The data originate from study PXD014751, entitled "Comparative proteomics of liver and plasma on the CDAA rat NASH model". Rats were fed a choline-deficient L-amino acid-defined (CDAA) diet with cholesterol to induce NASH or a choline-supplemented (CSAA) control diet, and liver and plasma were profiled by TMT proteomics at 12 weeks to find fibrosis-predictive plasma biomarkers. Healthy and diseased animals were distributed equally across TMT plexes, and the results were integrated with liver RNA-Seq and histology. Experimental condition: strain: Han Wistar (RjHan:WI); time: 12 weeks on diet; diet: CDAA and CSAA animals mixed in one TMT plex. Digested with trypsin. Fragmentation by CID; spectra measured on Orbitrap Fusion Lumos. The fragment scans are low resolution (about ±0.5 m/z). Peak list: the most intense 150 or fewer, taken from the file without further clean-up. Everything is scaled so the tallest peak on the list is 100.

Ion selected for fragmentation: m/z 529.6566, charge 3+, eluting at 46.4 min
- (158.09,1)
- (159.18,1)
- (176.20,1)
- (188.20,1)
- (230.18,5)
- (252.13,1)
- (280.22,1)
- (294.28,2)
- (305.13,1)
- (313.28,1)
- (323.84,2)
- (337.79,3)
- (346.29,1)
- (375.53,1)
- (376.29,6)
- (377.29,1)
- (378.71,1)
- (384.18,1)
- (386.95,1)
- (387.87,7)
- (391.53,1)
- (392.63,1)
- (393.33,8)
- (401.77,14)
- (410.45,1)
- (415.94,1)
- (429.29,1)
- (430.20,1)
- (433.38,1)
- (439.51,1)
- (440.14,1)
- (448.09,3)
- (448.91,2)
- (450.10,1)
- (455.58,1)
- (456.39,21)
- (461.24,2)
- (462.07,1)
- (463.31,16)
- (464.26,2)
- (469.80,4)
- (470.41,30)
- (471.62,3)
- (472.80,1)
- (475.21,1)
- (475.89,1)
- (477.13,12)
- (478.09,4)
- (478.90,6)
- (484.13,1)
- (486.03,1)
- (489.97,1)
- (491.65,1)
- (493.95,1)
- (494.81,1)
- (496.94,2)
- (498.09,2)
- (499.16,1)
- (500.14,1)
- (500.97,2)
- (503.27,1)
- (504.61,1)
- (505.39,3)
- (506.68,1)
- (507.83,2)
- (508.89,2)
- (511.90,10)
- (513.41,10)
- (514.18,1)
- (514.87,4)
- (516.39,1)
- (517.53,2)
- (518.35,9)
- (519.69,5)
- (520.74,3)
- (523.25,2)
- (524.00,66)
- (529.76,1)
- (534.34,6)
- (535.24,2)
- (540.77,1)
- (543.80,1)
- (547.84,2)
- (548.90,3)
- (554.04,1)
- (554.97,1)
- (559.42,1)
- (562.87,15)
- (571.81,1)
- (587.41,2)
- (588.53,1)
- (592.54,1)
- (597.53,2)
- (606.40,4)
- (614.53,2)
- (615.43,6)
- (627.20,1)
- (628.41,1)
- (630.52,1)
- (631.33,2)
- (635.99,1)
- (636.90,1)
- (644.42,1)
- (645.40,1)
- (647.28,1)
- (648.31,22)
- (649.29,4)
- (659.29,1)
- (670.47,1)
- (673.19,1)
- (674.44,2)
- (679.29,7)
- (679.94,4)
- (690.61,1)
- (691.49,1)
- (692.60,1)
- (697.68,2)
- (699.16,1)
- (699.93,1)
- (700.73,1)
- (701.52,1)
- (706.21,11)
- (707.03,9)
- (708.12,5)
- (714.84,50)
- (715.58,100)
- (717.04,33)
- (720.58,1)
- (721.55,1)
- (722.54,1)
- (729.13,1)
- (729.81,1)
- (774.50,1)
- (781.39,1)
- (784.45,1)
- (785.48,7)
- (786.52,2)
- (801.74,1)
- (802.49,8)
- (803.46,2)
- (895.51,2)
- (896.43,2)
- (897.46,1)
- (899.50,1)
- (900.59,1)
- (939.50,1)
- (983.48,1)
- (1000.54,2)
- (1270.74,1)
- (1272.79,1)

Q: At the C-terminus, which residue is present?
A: Lysine [K].

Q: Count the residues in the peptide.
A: Peptide length = 8 residues.

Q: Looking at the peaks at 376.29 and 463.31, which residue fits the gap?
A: The gap amounts to 87.02; the matching residue is serine (S) at residue mass 87.03.

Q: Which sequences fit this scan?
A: [TMT6plex]-K[TMT6plex]SQHNASK[TMT6plex] - 99%

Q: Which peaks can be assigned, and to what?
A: 376.29 -> y1 | 463.31 -> y2 | 534.34 -> y3 | 648.31 -> y4 | 393.33 -> y5(2+) | 500.97 -> y7(2+) | 337.79 -> b2(2+) | 802.49 -> b3 | 401.77 -> b3(2+) | 470.41 -> b4(2+) | 562.87 -> b6(2+) | 606.40 -> b7(2+) | 631.33 -> y4-17 | 518.35 -> b5-18(2+) | 597.53 -> b7-18(2+) | 524.00 -> precursor-18(3+) | 377.29 -> y1 iso1 | 464.26 -> y2 iso1 | 535.24 -> y3 iso1 | 649.29 -> y4 iso1 | 803.46 -> b3 iso1

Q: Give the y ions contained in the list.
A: y1, y2, y3, y4, y5 and y7.

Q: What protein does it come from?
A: 7-dehydrocholesterol reductase (Dhcr7, Q9Z2Z8), residues 4 to 11.

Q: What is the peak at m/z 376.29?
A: That peak, m/z 376.29, is y1: the last residue (K), charge 1+.

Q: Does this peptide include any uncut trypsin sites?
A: The enzyme failed to cut after K1, giving a count of 1.